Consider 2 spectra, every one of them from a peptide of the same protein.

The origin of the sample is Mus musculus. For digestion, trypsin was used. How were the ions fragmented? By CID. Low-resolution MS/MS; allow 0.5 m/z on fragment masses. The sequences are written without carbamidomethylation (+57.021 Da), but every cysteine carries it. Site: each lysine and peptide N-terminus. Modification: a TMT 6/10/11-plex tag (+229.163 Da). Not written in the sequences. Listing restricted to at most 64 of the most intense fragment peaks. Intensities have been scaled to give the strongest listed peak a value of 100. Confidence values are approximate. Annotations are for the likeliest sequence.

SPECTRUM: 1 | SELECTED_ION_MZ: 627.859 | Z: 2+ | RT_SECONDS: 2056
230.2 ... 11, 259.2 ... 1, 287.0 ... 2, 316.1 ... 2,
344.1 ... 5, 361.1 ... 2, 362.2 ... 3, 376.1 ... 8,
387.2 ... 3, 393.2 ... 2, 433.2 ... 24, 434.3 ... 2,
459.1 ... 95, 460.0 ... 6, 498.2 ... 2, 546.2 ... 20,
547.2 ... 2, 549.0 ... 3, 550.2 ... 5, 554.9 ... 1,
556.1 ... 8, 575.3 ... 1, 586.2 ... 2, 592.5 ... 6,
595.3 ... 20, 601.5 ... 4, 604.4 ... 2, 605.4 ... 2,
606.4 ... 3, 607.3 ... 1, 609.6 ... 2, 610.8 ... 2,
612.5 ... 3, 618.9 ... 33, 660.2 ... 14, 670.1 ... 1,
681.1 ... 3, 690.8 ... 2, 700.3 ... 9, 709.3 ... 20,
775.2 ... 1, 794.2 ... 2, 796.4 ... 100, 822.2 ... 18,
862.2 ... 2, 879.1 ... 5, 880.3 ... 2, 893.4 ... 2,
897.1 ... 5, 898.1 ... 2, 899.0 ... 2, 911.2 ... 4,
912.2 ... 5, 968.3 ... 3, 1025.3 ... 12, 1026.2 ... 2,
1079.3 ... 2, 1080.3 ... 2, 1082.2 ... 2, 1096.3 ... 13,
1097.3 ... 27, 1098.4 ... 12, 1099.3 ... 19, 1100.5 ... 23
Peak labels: 376.1 is y1, 433.2 is y2, 796.4 is y5, 968.3 is y7, 287.0 is b1, 344.1 is b2, 459.1 is b3, 822.2 is b6, 879.1 is b7, 893.4 is y6-H2O, 681.1 is a5, 546.2 is y3 or b4, 709.3 is y4 or b5, 618.9 is parent-H2O 2+, 434.3 is y2 M+1, 460.0 is b3 M+1, 880.3 is b7 M+1
Proposed peptide: GGDSYIGK [99%]

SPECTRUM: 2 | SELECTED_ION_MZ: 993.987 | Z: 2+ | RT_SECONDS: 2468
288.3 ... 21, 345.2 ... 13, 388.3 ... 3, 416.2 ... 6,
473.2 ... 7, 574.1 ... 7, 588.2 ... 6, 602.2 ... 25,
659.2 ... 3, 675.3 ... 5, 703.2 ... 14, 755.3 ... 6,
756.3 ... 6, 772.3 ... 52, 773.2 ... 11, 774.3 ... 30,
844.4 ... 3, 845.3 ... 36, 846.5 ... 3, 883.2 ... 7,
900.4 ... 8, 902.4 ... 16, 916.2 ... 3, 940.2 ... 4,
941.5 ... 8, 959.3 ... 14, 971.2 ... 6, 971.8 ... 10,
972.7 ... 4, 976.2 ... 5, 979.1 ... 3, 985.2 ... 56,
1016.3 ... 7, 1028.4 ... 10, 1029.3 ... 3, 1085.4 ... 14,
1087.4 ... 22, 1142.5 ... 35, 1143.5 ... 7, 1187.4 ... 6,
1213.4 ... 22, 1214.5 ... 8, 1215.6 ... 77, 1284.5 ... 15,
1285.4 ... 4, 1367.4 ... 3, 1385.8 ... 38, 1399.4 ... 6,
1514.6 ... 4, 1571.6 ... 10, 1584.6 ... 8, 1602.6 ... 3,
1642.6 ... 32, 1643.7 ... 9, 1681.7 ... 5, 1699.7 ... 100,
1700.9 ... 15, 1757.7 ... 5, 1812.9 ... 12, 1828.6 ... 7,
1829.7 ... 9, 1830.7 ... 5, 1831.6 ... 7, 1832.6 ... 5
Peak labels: 288.3 is y2, 588.2 is y5, 772.3 is y7, 900.4 is y8, 1028.4 is y10, 1085.4 is y11, 1142.5 is y12, 1213.4 is y13, 1284.5 is y14, 1385.8 is y15, 1514.6 is y16, 1571.6 is y17, 1642.6 is y18, 345.2 is b1, 416.2 is b2, 473.2 is b3, 602.2 is b4, 703.2 is b5, 774.3 is b6, 845.3 is b7, 902.4 is b8, 959.3 is b9, 1016.3 is b10, 1087.4 is b11, 1215.6 is b12, 1399.4 is b14, 1584.6 is b16, 1699.7 is b17, 1812.9 is b18, 755.3 is y7-NH3, 883.2 is y8-NH3, 756.3 is b6-H2O, 941.5 is b9-H2O, 1681.7 is b17-H2O, 388.3 is a2, 574.1 is a4, 1187.4 is a12, 985.2 is parent-H2O 2+, 773.2 is y7 M+1, 1029.3 is y10 M+1, 1143.5 is y12 M+1, 1214.5 is y13 M+1, 1285.4 is y14 M+1, 1643.7 is y18 M+1, 1700.9 is b17 M+1
Proposed peptide: DAGETAAGGGAQPSGQDLR [99%]

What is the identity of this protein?
Tubby protein (Tub, P50586).

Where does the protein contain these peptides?
DAGETAAGGGAQPSGQDLR (164-182), GGDSYIGK (323-330).

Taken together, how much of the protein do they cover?
Covered residues: 27/505 (5%).